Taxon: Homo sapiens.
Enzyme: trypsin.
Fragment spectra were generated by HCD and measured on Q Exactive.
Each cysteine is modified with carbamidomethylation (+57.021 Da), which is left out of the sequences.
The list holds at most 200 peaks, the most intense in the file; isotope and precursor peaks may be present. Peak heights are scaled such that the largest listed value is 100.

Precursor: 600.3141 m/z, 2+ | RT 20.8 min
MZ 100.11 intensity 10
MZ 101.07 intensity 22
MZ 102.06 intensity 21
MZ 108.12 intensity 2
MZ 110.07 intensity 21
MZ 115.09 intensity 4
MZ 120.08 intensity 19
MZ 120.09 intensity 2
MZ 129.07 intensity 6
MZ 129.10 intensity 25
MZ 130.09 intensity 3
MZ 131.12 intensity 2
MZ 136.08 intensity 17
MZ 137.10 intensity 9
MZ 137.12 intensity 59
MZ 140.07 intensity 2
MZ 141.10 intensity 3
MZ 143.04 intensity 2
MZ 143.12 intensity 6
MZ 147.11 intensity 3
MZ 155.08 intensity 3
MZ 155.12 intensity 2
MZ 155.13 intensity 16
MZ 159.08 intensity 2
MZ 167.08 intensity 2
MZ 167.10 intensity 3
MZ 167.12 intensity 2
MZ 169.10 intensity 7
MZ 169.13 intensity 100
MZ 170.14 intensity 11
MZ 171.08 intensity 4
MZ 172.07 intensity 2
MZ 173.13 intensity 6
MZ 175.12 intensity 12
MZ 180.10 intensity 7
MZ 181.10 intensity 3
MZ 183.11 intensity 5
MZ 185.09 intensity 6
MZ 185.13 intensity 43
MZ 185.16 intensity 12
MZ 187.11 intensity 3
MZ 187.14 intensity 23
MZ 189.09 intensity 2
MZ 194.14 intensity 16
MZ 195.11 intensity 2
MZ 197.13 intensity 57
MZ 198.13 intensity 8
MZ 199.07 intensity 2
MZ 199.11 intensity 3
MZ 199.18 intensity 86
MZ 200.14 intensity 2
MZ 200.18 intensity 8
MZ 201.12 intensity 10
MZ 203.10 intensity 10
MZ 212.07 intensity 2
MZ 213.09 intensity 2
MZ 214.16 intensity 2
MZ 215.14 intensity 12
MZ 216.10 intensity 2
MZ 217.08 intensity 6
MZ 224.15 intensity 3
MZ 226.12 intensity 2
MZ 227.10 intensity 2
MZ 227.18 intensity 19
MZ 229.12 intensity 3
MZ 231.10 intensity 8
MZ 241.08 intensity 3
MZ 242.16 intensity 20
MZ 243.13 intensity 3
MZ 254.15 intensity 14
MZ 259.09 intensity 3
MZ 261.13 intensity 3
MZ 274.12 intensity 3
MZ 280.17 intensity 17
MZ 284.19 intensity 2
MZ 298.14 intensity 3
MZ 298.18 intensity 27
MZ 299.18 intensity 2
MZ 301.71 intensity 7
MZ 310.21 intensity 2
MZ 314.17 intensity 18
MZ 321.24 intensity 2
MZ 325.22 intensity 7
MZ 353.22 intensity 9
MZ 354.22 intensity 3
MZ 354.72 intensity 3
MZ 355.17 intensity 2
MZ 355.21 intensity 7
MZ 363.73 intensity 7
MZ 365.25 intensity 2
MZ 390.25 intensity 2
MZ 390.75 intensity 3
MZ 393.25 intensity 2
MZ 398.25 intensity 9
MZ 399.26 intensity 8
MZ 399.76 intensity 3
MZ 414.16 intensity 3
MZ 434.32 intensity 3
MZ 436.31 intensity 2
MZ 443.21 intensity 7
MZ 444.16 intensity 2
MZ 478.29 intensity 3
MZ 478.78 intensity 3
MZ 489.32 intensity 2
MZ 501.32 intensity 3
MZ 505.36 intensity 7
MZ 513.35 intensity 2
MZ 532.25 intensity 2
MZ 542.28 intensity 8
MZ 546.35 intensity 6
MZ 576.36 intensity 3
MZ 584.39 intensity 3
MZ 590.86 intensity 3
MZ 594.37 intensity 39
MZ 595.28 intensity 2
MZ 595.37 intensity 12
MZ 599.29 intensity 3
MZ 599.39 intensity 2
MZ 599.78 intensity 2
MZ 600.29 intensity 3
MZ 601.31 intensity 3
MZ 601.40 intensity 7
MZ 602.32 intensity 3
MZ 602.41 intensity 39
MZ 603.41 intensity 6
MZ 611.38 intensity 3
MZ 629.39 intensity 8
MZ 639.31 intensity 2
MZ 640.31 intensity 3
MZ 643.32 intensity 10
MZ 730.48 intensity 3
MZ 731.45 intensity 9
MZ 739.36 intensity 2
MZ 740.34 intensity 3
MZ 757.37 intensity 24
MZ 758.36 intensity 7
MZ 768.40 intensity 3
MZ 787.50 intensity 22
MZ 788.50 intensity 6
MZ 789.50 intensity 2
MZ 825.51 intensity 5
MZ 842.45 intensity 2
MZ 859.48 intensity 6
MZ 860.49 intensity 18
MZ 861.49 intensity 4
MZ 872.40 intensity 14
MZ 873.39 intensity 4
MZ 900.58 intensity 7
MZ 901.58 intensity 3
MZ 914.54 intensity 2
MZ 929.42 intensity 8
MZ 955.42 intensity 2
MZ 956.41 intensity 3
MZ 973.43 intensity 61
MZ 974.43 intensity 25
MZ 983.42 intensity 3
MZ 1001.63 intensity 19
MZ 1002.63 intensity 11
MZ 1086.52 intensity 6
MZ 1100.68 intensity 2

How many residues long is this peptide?
It has 10 residues.

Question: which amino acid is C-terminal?
Residue: arginine (R).

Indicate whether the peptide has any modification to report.
Yes, as follows: a heavy SILAC label on R10.

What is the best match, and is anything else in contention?
LITDNTVEER(+10) [highly likely]

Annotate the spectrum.
185.13 is y_1 | 314.17 is y_2 | 443.21 is y_3 | 542.28 is y_4 | 643.32 is y_5 | 757.37 is y_6 | 872.40 is y_7 | 973.43 is y_8 | 1086.52 is y_9 | 227.18 is b_2 | 167.12 is y_1-H2O | 739.36 is y_6-H2O | 740.34 is y_6-NH3 | 955.42 is y_8-H2O | 956.41 is y_8-NH3 | 310.21 is b_3-H2O | 199.18 is a_2 | 102.06 is imm(E) | 200.18 is a_2 iso1 | 873.39 is y_7 iso1 | 974.43 is y_8 iso1

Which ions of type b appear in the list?
b2.

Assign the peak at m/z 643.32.
The signal at m/z 643.32 is annotated y_5: the last 5 residues (TVEER), charge 1+.